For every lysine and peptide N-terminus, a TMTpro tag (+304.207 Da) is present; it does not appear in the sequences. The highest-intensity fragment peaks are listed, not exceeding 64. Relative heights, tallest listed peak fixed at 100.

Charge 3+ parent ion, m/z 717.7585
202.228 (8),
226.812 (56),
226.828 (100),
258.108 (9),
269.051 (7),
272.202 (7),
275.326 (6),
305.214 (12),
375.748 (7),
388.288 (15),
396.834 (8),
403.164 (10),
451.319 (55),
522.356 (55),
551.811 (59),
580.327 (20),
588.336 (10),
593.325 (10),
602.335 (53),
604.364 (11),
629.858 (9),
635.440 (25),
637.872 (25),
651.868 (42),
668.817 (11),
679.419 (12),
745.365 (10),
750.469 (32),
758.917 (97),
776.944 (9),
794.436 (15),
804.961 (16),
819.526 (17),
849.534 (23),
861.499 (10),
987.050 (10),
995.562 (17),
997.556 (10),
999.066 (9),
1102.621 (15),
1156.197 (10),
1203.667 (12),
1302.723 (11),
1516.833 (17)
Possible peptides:
1. VRAELNDTVVDIAK: confident, 99%
Modifications: only the fixed ones
Elemental formula: C82[13C]14H165N21[15N]4O29
Intensity explained: 53%
Bond coverage: 7 of 13
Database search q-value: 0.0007
Precursor neutral mass: 2150.254 Da
Order not shown by the fragments: V1-D7
Marked peaks:
202.228 (8) <n/a>,
226.812 (56) <n/a>,
226.828 (100) <n/a>,
258.108 (9) <n/a>,
269.051 (7) <n/a>,
272.202 (7) <n/a>,
275.326 (6) <n/a>,
305.214 (12) <cleaved tag>,
375.748 (7) <n/a>,
388.288 (15) <n/a>,
396.834 (8) <n/a>,
403.164 (10) <n/a>,
451.319 (55) <y1>,
522.356 (55) <y2>,
551.811 (59) <b7^2+>,
580.327 (20) <n/a>,
588.336 (10) <n/a>,
593.325 (10) <b8-H2O^2+>,
602.335 (53) <b8^2+>,
604.364 (11) <n/a>,
629.858 (9) <n/a>,
635.440 (25) <y3>,
637.872 (25) <n/a>,
651.868 (42) <b9^2+>,
668.817 (11) <n/a>,
679.419 (12) <n/a>,
745.365 (10) <n/a>,
750.469 (32) <y4>,
758.917 (97) <b11^2+>,
776.944 (9) <n/a>,
794.436 (15) <n/a>,
804.961 (16) <n/a>,
819.526 (17) <n/a>,
849.534 (23) <y5>,
861.499 (10) <n/a>,
987.050 (10) <n/a>,
995.562 (17) <n/a>,
997.556 (10) <n/a>,
999.066 (9) <n/a>,
1102.621 (15) <b7>,
1156.197 (10) <n/a>,
1203.667 (12) <b8>,
1302.723 (11) <b9>,
1516.833 (17) <b11>

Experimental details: The peptides result from digestion with trypsin. Acquisition instrument: Orbitrap Fusion Lumos.